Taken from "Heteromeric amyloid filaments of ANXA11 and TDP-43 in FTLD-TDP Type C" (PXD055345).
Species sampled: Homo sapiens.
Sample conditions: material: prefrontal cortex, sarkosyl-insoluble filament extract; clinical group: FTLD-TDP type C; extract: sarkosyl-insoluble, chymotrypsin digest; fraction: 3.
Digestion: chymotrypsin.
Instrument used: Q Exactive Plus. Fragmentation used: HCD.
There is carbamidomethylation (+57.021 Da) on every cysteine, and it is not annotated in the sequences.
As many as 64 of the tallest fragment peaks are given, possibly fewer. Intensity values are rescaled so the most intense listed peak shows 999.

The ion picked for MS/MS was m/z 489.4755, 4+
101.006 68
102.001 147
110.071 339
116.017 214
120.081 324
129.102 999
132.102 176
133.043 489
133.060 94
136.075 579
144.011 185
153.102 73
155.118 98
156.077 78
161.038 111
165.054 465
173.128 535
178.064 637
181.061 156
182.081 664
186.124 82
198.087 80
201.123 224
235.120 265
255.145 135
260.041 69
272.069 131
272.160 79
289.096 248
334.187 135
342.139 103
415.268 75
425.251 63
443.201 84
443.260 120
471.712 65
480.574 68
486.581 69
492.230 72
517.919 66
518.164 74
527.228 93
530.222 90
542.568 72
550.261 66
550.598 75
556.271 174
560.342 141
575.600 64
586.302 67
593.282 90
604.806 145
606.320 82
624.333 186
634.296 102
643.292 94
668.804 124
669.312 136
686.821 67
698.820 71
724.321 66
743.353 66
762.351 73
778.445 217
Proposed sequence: CQGGDFTRHNGTGGKSIY
Confidence: 90%
Monoisotopic mass: 1953.8752 Da
Precursor error: -1.2 ppm
Intensity explained: 31%
Organism: Homo sapiens
Precursor neutral mass: 1953.873 Da
Residues the ladder does not order: C1-Q2, G3-D5, F6-H9, N10-T12, G13-I17
Annotation: {"y1 +Y": 182.081, "y6": 624.333, "y16^3+": 556.271, "b2 +CQ": 289.096, "b5 +GGD": 518.164, "b9^2+": 530.222, "y6-H2O": 606.320, "y11-H2O^2+": 586.302, "b2-NH3": 272.069, "a1": 133.043, "immonium H": 110.071, "immonium F": 120.081, "immonium Y": 136.075}